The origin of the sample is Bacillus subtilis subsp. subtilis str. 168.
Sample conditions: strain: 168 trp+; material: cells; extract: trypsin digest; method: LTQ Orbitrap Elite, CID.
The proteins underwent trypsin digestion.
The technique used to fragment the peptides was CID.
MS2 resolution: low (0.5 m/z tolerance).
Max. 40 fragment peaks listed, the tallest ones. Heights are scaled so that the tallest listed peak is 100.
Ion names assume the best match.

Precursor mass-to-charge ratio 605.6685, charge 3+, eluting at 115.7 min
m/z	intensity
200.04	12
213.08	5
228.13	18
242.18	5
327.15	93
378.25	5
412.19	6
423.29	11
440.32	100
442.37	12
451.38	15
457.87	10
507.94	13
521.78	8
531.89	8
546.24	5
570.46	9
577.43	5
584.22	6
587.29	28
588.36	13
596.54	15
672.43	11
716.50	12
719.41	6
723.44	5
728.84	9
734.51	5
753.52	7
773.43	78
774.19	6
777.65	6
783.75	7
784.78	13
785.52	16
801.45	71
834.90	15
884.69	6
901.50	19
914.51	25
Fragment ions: 716.50: y6+, 773.43: y7+, 901.50: y8+, 451.38: y8++, 507.94: y9++, 672.43: b6+, 801.45: b7+, 914.51: b8+, 457.87: b8++, 521.78: b9++, 728.84: b13++, 785.52: b14++, 834.90: b15++, 442.37: y8-H2O++
Top candidate: YPLLNAEIQGDELIVK [90%]
Modifications: none
Precursor error: +0.6 ppm
Intensity explained: 44%
Cleavages seen: 8 of 15
Protein: Dihydrolipoyllysine-residue succinyltransferase component of 2-oxoglutarate dehydrogenase complex (odhB, P16263)
Precursor neutral mass: 1813.984 Da
Order not fixed by the main ion series: Y1-A6, D11-L13